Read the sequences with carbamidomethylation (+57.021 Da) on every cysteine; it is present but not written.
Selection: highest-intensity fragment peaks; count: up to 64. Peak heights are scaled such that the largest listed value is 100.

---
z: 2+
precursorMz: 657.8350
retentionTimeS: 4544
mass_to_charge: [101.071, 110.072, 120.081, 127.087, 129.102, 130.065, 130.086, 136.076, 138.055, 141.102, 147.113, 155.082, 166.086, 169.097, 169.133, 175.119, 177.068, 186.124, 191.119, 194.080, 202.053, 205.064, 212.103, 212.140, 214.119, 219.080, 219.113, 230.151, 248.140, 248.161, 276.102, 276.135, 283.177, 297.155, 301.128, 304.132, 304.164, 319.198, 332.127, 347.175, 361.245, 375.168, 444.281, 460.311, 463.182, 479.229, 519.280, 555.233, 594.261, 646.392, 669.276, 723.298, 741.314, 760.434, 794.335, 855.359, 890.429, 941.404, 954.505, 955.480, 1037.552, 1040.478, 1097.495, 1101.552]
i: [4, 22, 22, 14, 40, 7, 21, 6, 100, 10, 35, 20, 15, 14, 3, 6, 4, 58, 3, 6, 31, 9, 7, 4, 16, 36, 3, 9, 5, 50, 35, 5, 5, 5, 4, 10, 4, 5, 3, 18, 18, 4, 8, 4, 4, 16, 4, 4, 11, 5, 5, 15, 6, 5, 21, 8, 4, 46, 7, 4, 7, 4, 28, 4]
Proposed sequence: NVM(ox)GHNWVLTK (near certain, 99%)
Error: +0.3 ppm; Backbone bonds with an ion: 7 of 10; From protein: Azurin (BB3856, P0A321); Position in protein: 63-73; Organism: Bordetella bronchiseptica; Measured neutral mass: 1313.655 Da; Order not shown by the fragments: N1-V2, M3-H5
Peak annotations:
y1	147.113
y2	248.161
y3	361.245
y4	460.311
y5	646.392
y6	760.434
y9	1101.552
b2	214.119
b5	555.233
b6	669.276
b7	855.359
y1-H2O	129.102
y1-NH3	130.086
y2-H2O	230.151
y9-CH4SO	1037.552
b3-CH4SO	297.155
b8-CH4SO	890.429
a2	186.124
internal-VM(ox)G	304.132
Imm-H	110.072
Probably co-isolated: AM(ox)GVFAEDCATK (2+), giving b2 219.080, b3 276.102, y3 319.198, b4 375.168, y4 479.229, y6 723.298, y7 794.335, y8 941.404, y9 1040.478, y10 1097.495

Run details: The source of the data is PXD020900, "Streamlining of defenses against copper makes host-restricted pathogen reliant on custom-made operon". The sample was taken from Bordetella bronchiseptica. Proteins were subjected to digestion with trypsin. MS instrument: Q Exactive.